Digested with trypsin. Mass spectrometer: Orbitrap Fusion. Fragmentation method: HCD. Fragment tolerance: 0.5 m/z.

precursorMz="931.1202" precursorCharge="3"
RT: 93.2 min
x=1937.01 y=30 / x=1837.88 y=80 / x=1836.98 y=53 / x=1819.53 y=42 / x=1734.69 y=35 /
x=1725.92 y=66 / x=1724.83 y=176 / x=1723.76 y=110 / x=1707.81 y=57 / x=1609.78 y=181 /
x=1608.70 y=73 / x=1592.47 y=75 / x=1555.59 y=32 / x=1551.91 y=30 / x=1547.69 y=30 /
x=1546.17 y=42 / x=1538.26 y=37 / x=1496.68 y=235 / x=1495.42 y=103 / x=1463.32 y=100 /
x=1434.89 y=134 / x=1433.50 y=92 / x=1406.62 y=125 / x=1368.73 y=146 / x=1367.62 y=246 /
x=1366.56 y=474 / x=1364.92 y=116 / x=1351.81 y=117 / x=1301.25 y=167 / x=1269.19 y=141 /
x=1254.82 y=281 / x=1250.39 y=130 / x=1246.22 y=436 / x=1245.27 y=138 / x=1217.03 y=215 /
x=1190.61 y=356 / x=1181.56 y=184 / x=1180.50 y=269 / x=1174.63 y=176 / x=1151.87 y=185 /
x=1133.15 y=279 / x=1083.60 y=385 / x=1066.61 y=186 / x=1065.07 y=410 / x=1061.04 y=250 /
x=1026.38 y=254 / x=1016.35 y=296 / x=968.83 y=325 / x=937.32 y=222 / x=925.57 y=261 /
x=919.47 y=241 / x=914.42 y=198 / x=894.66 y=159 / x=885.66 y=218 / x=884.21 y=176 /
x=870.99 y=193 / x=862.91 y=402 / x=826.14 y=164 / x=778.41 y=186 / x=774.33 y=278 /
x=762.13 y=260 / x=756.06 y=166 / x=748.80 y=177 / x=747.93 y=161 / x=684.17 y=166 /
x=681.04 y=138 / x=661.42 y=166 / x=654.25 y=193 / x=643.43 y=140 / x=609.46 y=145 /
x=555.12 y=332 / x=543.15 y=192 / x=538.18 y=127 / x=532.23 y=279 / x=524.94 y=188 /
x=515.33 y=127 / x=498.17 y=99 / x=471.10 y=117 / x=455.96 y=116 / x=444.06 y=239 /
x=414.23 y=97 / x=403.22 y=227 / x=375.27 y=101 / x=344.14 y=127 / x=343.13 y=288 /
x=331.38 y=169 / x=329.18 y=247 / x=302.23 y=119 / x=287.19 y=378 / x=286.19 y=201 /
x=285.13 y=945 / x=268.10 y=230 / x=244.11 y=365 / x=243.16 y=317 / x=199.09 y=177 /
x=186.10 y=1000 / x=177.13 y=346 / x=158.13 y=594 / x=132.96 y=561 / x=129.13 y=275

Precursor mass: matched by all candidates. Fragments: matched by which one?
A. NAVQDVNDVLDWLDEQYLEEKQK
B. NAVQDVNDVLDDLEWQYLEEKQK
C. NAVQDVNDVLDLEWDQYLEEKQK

Best fit: C
Totals of matched b and y ions: 15 for A, 15 for B and 20 for C.

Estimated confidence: secure, 99%
Labelled peaks:
  186.10 b2
  285.13 b3
  158.13 a2
  1366.56 y10
  862.91 y13++
  968.83 y15++
  532.23 y4
  774.33 y6
  1180.50 y9
  1026.38 y16++
  1367.62 y10 isotope
  268.10 b3-NH3
  403.22 y3
  937.32 b9-H2O or y7
  1181.56 y9 isotope
  748.80 y11++
  331.38 y5++
  661.42 y5
  1723.76 y13
  1837.88 b16-NH3
  1608.70 y12
  1836.98 y14